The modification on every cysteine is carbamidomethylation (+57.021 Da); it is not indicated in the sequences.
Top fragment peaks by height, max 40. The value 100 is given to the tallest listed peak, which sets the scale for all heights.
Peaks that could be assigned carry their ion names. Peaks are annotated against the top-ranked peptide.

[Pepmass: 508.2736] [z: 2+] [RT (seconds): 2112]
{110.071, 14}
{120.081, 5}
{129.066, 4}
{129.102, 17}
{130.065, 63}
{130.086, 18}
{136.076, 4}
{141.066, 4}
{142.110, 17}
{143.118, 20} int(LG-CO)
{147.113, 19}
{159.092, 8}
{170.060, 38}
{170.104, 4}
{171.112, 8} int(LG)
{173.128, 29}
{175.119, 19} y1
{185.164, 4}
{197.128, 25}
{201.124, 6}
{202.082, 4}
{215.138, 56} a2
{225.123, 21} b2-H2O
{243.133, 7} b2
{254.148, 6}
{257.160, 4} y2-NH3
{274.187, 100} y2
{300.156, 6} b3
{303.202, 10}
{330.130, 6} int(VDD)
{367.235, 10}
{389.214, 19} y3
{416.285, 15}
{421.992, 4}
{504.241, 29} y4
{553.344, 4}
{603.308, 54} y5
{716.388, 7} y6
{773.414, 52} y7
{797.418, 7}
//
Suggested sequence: ELGLVDDVR
ID confidence: 99%
Alternative assignments: none in contention
Theoretical neutral mass: 1014.5346 Da
Explained intensity: 55%
Bonds covered: 7 of 8
Neutral mass: 1014.533 Da
Stretches of unproven order: E1-L2

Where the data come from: The enzyme used for digestion was trypsin. Fragment spectra were generated by HCD and measured on Q Exactive.